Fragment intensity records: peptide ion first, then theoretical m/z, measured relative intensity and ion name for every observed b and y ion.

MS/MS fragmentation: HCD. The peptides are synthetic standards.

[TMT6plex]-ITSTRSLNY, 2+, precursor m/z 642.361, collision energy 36
182.081/8 <y1>
296.124/14 <y2>
343.254/43 <b1>
394.745/31 <b5++>
438.261/16 <b6++>
444.302/19 <b2>
494.803/13 <b7++>
531.334/21 <b3>
551.825/39 <b8++>
632.382/23 <b4>
652.341/6 <y5>
941.469/100 <y8>

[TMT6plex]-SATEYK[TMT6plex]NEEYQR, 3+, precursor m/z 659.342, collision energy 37
175.119/62 <y1>
303.178/5 <y2>
317.202/16 <b1>
388.239/13 <b2>
466.241/31 <y3>
489.287/11 <b3>
569.829/33 <b6++>
595.283/23 <y4>
598.317/8 <y7++>
618.330/34 <b4>
626.851/24 <b7++>
679.849/28 <y8++>
691.372/51 <b8++>
724.326/7 <y5>
744.370/10 <y9++>
755.893/100 <b9++>
781.393/8 <b5>
794.894/14 <y10++>
830.412/19 <y11++>
837.425/31 <b10++>
838.369/13 <y6>
901.454/58 <b11++>
1195.627/4 <y7>

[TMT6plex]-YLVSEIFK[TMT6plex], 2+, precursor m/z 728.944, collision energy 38
376.276/52 <y1>
393.234/100 <b1>
506.318/87 <b2>
523.344/52 <y2>
605.386/56 <b3>
636.428/32 <y3>
692.418/19 <b4>
765.471/14 <y4>
821.461/50 <b5>
852.503/59 <y5>
934.545/26 <b6>
951.571/32 <y6>
1064.655/25 <y7>
1081.613/10 <b7>

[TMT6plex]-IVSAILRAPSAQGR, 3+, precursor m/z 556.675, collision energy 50
175.119/62 <y1>
232.140/15 <y2>
308.164/5 <y6++>
343.254/70 <b1>
360.199/7 <y3>
431.236/13 <y4>
442.323/53 <b2>
491.834/14 <b7++>
518.268/23 <y5>
527.353/2 <b8++>
529.355/100 <b3>
600.392/97 <b4>
613.852/3 <y12++>
615.321/54 <y6>
619.395/4 <b10++>
686.358/36 <y7>
713.476/36 <b5>

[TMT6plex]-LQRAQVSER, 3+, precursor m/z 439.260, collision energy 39
175.119/100 <y1>
304.162/9 <y2>
314.211/17 <b3++>
343.254/36 <b1>
349.729/4 <b4++>
391.194/41 <y3>
413.758/33 <b5++>
463.293/12 <b6++>
471.313/20 <b2>
487.262/11 <y8++>
490.262/36 <y4>
506.809/22 <b7++>
571.330/47 <b8++>
618.321/19 <y5>
689.358/26 <y6>
698.451/5 <b4>

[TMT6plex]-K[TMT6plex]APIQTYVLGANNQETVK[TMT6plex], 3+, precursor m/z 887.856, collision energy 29
376.276/19 <y1>
474.272/3 <y6++>
475.344/3 <y2>
498.834/10 <b5++>
549.358/13 <b6++>
576.392/17 <y3>
630.889/46 <b7++>
651.864/4 <y10++>
658.465/2 <b2>
680.424/100 <b8++>
701.399/3 <y11++>
705.434/15 <y4>
736.966/75 <b9++>
765.476/42 <b10++>
800.995/23 <b11++>
833.493/12 <y5>
858.016/17 <b12++>
915.038/10 <b13++>
947.536/8 <y6>
979.067/14 <b14++>
1043.589/9 <b15++>
1061.579/19 <y7>
1132.616/8 <y8>
1189.637/38 <y9>
1302.721/17 <y10>
1359.840/9 <b8>
1401.790/4 <y11>
1472.924/3 <b9>

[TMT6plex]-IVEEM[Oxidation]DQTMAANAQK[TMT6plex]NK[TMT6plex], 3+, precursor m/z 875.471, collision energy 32
343.254/100 <b1>
376.276/49 <y1>
424.292/9 <y3++>
442.323/63 <b2>
488.321/6 <y4++>
490.319/34 <y2>
523.840/25 <y5++>
571.365/70 <b3>
580.861/13 <y6++>
616.380/13 <y7++>
651.898/18 <y8++>
700.408/67 <b4>
717.419/22 <y9++>
767.942/7 <y10++>
831.972/15 <y11++>
847.443/10 <b5>
962.470/17 <b6>
975.635/21 <y4>
1046.672/26 <y5>
1160.715/25 <y6>
1191.576/5 <b8>
1231.752/23 <y7>
1302.789/19 <y8>
1534.878/5 <y10>

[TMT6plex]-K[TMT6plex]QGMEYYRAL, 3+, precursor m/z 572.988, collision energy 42
132.102/14 <y1>
203.139/8 <y2>
294.218/21 <b1++>
358.247/9 <b2++>
359.240/7 <y3>
386.758/28 <b3++>
452.278/24 <b4++>
516.799/100 <b5++>
522.303/6 <y4>
587.428/7 <b1>
598.331/40 <b6++>
679.863/11 <b7++>
685.367/17 <y5>
814.409/8 <y6>
945.450/4 <y7>
1002.471/9 <y8>
1032.591/4 <b5>
1130.530/8 <y9>

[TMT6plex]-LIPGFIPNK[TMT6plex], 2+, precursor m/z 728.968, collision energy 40
343.254/100 <b1>
376.276/17 <y1>
456.338/47 <b2>
490.319/6 <y2>
587.371/98 <y3>
610.413/5 <b4>
700.456/8 <y4>
757.481/13 <b5>
847.524/2 <y5>
870.565/5 <b6>
904.545/3 <y6>
1001.598/24 <y7>
1114.682/2 <y8>

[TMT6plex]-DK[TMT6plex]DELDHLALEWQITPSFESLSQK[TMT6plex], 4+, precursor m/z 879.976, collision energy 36
345.197/8 <b1>
376.276/74 <y1>
409.245/11 <b3++>
437.903/15 <b7+++>
473.766/3 <b4++>
475.598/16 <b8+++>
499.277/42 <b9+++>
504.334/36 <y2>
536.971/18 <b10+++>
579.986/48 <b11+++>
587.821/46 <b6++>
591.366/100 <y3>
626.343/14 <y9++>
642.012/17 <b12+++>
656.351/75 <b7++>
676.867/6 <y10++>
684.698/33 <b13+++>
704.450/24 <y4>
712.893/50 <b8++>
722.393/6 <b14+++>
748.411/86 <b9++>
791.482/57 <y5>
804.953/36 <b10++>
817.482/14 <b3>
869.475/92 <b11++>
920.525/28 <y6>
962.514/26 <b12++>
1026.544/42 <b13++>
1059.609/8 <b5>
1067.593/17 <y7>
1083.086/12 <b14++>
1154.625/15 <y8>
1174.636/26 <b6>
1251.678/78 <y9>
1311.694/7 <b7>
1352.726/13 <y10>
1465.810/6 <y11>

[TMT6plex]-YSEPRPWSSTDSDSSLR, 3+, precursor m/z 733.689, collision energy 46
175.119/100 <y1>
288.203/10 <y2>
375.235/6 <y3>
393.234/42 <b1>
431.735/5 <b5++>
462.267/93 <y4>
480.266/51 <b2>
573.301/3 <b7++>
577.294/3 <y5>
609.308/68 <b3>
616.817/2 <b8++>
660.333/4 <b9++>
664.326/39 <y6>
706.361/4 <b4>
768.370/14 <b11++>
779.353/6 <y7>
795.879/5 <y14++>
811.886/3 <b12++>
860.400/2 <y15++>
869.400/7 <b13++>
880.401/6 <y8>
967.433/9 <y9>
1054.465/15 <y10>
1240.544/6 <y11>
1337.597/10 <y12>

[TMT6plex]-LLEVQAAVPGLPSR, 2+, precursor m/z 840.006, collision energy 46
175.119/36 <y1>
262.151/3 <y2>
343.254/100 <b1>
359.204/30 <y3>
456.338/45 <b2>
472.288/6 <y4>
529.309/3 <y5>
585.381/78 <b3>
612.341/3 <y12++>
626.362/34 <y6>
684.449/26 <b4>
725.430/5 <y7>
796.468/7 <y8>
812.508/25 <b5>
867.505/6 <y9>
883.545/18 <b6>
954.582/10 <b7>
995.563/5 <y10>
1053.651/1 <b8>
1094.632/6 <y11>
1223.674/3 <y12>
1336.758/3 <y13>

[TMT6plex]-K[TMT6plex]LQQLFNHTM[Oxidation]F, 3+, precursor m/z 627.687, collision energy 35
166.086/3 <y1>
294.218/5 <b1++>
313.122/10 <y2>
350.760/5 <b2++>
414.169/5 <y3>
414.789/10 <b3++>
478.818/25 <b4++>
535.360/36 <b5++>
551.228/3 <y4>
587.428/3 <b1>
608.895/37 <b6++>
665.916/100 <b7++>
700.512/2 <b2>
734.445/9 <b8++>
784.969/2 <b9++>
828.571/2 <b3>
956.629/2 <b4>
1069.713/2 <b5>
1216.782/1 <b6>
1330.825/3 <b7>